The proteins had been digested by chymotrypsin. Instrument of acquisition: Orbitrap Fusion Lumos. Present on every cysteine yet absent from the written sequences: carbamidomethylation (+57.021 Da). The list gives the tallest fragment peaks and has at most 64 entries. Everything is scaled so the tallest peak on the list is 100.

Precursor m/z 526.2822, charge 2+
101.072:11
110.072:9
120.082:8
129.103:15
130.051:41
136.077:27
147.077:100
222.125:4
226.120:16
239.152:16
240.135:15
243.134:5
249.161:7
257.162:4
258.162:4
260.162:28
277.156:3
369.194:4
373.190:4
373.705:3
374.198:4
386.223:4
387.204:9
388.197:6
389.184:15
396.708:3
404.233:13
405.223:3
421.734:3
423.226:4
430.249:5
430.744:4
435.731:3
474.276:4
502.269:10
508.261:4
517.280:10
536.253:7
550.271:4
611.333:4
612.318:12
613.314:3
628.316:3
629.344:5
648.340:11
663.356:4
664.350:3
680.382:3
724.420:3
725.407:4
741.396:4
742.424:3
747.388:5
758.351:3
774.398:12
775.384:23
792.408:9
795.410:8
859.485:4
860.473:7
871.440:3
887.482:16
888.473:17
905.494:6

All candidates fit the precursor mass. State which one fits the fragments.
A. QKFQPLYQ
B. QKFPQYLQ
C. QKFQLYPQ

Answer: B (QKFPQYLQ). Count of matched b and y ions: 9 for A, 11 for B and 6 for C.

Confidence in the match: 99%
Marked peaks: {"a1": 101.072, "immonium F": 120.082, "y1-NH3": 130.051, "immonium Y": 136.077, "y1": 147.077, "internal-PQ": 226.120, "b2-H2O": 239.152, "b2-NH3": 240.135, "y2-NH3": 243.134, "internal-YL-CO": 249.161, "b2": 257.162, "y2": 260.162, "internal-YL": 277.156, "internal-FPQ": 373.190, "b3-H2O": 386.223, "b3-NH3": 387.204, "b6-NH3 2+": 388.197, "internal-PQY": 389.184, "b6 2+": 396.708, "b3": 404.233, "y3": 423.226, "internal-PQYL": 502.269, "precursor-H2O 2+": 517.280, "internal-FPQY": 536.253, "b5-H2O": 611.333, "b5-NH3": 612.318, "b5-NH3 iso1": 613.314, "b5": 629.344, "y5": 648.340, "b6-H2O": 774.398, "b6-NH3": 775.384, "b6": 792.408, "y6": 795.410, "b7-H2O": 887.482, "b7-NH3": 888.473, "b7": 905.494}